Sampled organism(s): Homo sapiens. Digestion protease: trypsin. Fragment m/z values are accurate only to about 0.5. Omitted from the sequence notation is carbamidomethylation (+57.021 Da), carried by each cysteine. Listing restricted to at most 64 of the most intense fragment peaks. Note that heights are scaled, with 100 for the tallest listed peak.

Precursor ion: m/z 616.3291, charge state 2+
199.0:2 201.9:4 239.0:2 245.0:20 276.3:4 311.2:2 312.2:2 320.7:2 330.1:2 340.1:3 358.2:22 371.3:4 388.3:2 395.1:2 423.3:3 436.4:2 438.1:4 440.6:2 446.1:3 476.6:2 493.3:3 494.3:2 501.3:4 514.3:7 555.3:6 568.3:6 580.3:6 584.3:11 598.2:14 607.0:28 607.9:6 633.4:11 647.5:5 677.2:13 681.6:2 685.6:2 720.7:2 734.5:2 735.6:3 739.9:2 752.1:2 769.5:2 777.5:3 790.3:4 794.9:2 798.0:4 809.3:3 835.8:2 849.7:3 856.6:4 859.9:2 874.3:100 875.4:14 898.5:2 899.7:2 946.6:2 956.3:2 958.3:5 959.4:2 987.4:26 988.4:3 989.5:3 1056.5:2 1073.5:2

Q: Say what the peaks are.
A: y2 +TR = 276.3; y3 +F = 423.3; y5 +PL = 633.4; y7 +GS = 777.5; y8 +P = 874.3; y9 +L = 987.4; b2 +(+26)-AM(ox) = 245.0; b3 +L = 358.2; b8 = 809.3; y8-H2O = 856.6; b3-H2O = 340.1; a3 = 330.1; precursor-H2O++ = 607.0; y8 iso1 = 875.4; y9 iso1 = 988.4

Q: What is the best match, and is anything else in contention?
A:
1. (+26)-AM(ox)LPGSPLFTR | good